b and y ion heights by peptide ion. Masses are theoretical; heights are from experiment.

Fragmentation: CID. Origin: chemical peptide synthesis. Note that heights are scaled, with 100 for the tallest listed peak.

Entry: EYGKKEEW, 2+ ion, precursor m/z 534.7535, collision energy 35
205.097 33 y1+
239.618 1 b4++
293.113 5 b2+
303.666 1 b5++
334.140 4 y2+
350.135 2 b3+
360.190 3 y5++
368.187 1 b6++
388.701 17 y6++
432.709 15 b7++
463.182 2 y3+
470.232 100 y7++
478.230 2 b4+
591.277 24 y4+
606.325 3 b5+
719.372 4 y5+
735.367 6 b6+
776.394 54 y6+
864.410 40 b7+

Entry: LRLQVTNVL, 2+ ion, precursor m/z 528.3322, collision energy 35
231.170 3 y2+
270.192 2 b2+
345.213 1 y3+
413.251 10 b7++
446.261 10 y4+
462.785 100 b8++
511.335 7 b4+
545.329 2 y5+
610.404 13 b5+
711.451 5 b6+
786.472 2 y7+
825.494 11 b7+
924.562 7 b8+

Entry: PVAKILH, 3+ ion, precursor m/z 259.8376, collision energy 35
156.077 41 y1+
191.626 43 y3++
197.128 20 b2+
198.634 16 b4++
255.176 10 b5++
268.166 15 b3+
269.161 41 y2+
291.192 47 y5++
311.718 11 b6++
340.726 100 y6++
382.245 16 y3+
396.261 8 b4+

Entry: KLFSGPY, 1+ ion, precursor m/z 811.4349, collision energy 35
242.186 3 b2+
279.134 43 y2+
336.155 34 y3+
389.255 28 b3+
423.187 15 y4+
476.287 21 b4+
533.308 100 b5+
570.256 46 y5+
630.361 14 b6+
683.340 27 y6+

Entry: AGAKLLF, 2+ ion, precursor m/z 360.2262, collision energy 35
129.066 7 b2+
166.086 57 y1+
200.103 2 b3+
277.687 3 b6++
279.170 4 y2+
296.197 1 y5++
324.708 1 y6++
328.198 2 b4+
441.282 4 b5+
520.349 5 y4+
554.366 100 b6+
591.386 21 y5+
648.408 12 y6+

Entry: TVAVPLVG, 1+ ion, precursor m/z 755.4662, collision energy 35
272.160 2 b3+
371.229 5 b4+
385.245 100 y4+
484.313 5 y5+
555.350 6 y6+
581.366 27 b6+
680.434 74 b7+

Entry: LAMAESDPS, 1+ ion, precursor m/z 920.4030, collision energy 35
387.206 2 b4+
516.249 12 b5+
534.204 8 y5+
603.281 4 b6+
605.241 5 y6+
718.308 100 b7+
736.282 3 y7+
815.360 6 b8+

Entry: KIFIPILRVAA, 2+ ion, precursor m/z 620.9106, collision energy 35
242.186 3 b2+
370.245 2 y7++
389.255 3 b3+
416.262 3 y4+
491.334 3 b8++
502.339 26 b4+
529.346 3 y5+
540.868 4 b9++
556.863 5 y10++
576.387 18 b10++
599.392 10 b5+
642.430 2 y6+
712.476 2 b6+
739.482 100 y7+
825.560 3 b7+
852.567 12 y8+
999.635 30 y9+
1112.719 14 y10+

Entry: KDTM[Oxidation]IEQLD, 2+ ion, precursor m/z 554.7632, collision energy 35
244.129 1 b2+
247.129 11 y2+
345.177 1 b3+
367.673 2 b6++
375.187 9 y3+
431.702 9 b7++
488.244 100 b8++
492.212 7 b4+
504.230 16 y4+
605.296 22 b5+
617.314 5 y5+
734.339 20 b6+
764.349 8 y6+
862.398 40 b7+
865.397 2 y7+
975.482 8 b8+
980.424 3 y8+

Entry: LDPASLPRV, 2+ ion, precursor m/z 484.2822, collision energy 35
229.118 3 b2+
370.227 100 y7++
397.208 1 b4+
425.743 1 b8++
427.740 2 y8++
571.356 4 y5+
597.324 2 b6+
739.446 6 y7+

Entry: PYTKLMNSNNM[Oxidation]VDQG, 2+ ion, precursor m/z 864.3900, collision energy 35
261.123 2 b2+
319.125 2 y3+
362.171 7 b3+
418.193 2 y4+
468.236 2 b8++
490.266 7 b4+
525.258 4 b9++
565.229 6 y5+
603.350 22 b5+
655.797 9 b11++
679.272 16 y6+
683.808 22 y12++
705.331 9 b12++
734.391 45 b6+
762.845 100 b13++
793.315 24 y7+
826.874 39 b14++
848.433 46 b7+
880.346 13 y8+
935.466 11 b8+
994.389 34 y9+
1049.508 11 b9+
1125.430 11 y10+
1163.551 13 b10+
1238.514 10 y11+
1310.587 10 b11+
1366.609 4 y12+
1409.655 22 b12+
1467.657 4 y13+
1524.682 20 b13+

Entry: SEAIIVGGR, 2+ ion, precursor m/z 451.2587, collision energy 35
175.119 1 y1+
217.082 32 b2+
232.140 7 y2+
288.119 29 b3+
289.162 50 y3+
343.221 3 y7++
388.230 58 y4+
401.203 59 b4+
407.743 1 y8++
501.314 100 y5+
514.287 37 b5+
613.356 35 b6+
614.398 32 y6+
670.377 6 b7+
685.436 64 y7+
727.398 1 b8+

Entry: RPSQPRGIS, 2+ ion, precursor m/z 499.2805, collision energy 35
254.161 21 b2+
341.193 5 b3+
361.706 74 b6++
372.704 8 y7++
390.217 41 b7++
421.230 20 y8++
432.257 3 y4+
446.759 100 b8++
469.252 51 b4+
529.309 18 y5+
566.305 3 b5+
657.368 7 y6+
744.400 23 y7+
779.427 3 b7+
841.453 85 y8+

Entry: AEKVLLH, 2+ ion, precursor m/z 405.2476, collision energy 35
156.077 87 y1+
201.087 29 b2+
269.161 25 y2+
305.208 100 y5++
327.713 18 b6++
329.182 9 b3+
369.729 75 y6++
382.245 56 y3+
428.250 26 b4+
481.313 84 y4+
541.334 18 b5+
609.408 94 y5+
654.419 82 b6+
738.451 2 y6+